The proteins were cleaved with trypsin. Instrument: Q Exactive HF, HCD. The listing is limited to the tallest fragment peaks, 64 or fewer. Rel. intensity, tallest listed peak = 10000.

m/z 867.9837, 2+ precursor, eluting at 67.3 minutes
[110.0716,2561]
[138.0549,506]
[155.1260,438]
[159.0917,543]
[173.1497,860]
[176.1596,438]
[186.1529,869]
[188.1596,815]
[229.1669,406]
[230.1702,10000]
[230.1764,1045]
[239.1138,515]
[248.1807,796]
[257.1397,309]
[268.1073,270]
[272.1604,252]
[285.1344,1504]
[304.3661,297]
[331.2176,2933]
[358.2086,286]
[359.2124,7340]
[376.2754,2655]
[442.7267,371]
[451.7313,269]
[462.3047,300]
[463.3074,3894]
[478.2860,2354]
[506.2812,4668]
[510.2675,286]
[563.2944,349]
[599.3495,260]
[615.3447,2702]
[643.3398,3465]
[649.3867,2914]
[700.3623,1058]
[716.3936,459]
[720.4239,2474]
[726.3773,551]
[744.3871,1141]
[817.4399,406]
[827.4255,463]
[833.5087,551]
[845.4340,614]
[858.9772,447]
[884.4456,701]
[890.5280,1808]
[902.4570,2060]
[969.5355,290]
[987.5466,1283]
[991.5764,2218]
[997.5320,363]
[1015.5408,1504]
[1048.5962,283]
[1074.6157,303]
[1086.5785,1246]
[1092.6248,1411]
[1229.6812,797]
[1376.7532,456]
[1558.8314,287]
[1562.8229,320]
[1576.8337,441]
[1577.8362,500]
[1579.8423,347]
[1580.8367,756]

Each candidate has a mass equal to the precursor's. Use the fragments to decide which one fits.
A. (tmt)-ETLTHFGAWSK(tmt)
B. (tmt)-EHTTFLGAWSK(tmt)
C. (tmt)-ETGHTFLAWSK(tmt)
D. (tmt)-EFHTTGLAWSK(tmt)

(tmt)-EFHTTGLAWSK(tmt), choice D.

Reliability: 99%
Labelled peaks: 110.0716 [imm. H], 159.0917 [imm. W], 230.1702 [cleaved tag], 239.1138 [int HT], 257.1397 [int FH-CO], 272.1604 [int TGL], 285.1344 [int FH], 331.2176 [a1], 359.2124 [b1], 376.2754 [y1], 442.7267 [b6-H2O 2+], 451.7313 [b6 2+], 463.3074 [y2], 478.2860 [a2], 506.2812 [b2], 615.3447 [y9 2+], 643.3398 [b3], 649.3867 [y3], 716.3936 [a4], 720.4239 [y4], 726.3773 [b4-H2O], 744.3871 [b4], 817.4399 [a5], 827.4255 [b5-H2O], 833.5087 [y5], 845.4340 [b5], 858.9772 [parent-H2O 2+], 884.4456 [b6-H2O], 890.5280 [y6], 902.4570 [b6], 987.5466 [a7], 991.5764 [y7], 997.5320 [b7-H2O], 1015.5408 [b7], 1074.6157 [y8-H2O], 1086.5785 [b8], 1092.6248 [y8], 1229.6812 [y9], 1376.7532 [y10]